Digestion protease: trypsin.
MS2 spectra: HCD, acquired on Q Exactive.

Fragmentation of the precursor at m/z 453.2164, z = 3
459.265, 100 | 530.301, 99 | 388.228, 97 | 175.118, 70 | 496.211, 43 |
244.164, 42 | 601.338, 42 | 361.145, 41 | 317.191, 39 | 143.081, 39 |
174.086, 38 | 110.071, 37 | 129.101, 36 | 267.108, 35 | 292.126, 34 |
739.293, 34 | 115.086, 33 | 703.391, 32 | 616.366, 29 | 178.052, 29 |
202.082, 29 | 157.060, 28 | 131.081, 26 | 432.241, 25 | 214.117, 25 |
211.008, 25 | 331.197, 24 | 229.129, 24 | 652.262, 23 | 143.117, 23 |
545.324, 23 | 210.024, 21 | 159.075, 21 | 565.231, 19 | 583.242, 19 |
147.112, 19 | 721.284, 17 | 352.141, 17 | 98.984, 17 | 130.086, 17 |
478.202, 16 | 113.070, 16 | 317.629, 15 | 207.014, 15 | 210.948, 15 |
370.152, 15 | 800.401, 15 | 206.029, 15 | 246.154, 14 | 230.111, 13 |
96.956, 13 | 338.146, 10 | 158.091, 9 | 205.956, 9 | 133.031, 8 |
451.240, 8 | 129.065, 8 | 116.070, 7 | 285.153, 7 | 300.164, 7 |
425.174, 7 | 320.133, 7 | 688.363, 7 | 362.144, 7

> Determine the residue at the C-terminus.
The residue is arginine (R).

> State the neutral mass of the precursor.
That works out to 1356.627 Da: (m/z − 1.00728) × 3.

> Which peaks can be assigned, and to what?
{"459.265": "y5", "530.301": "y6", "388.228": "y4", "175.118": "y1", "496.211": "b5", "601.338": "y7", "317.191": "y3", "143.081": "int. AA", "110.071": "imm. H", "267.108": "b2", "292.126": "b6++", "739.293": "b8-H2O", "115.086": "int. AA-CO", "131.081": "int. AS-CO", "214.117": "int. AAA", "229.129": "y2-NH3", "652.262": "b7-H2O", "159.075": "int. AS", "565.231": "b6-H2O", "583.242": "b6", "478.202": "b5-H2O", "370.152": "b8-H2O++", "246.154": "y2", "230.111": "int. ASA", "338.146": "b3", "158.091": "y1-NH3", "285.153": "int. AAAA", "300.164": "y3-NH3", "425.174": "b4", "320.133": "b3-H2O", "688.363": "y8"}

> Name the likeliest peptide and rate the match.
{"HEASASSSAAAAAAR": "confident"}
Probably mixed in: NSSAITSPK (2+, m/z 452.74): y1 147.112, b2 202.082, y2 244.164, y3 331.197, y4 432.241, y5 545.324, y6 616.366, y7 703.391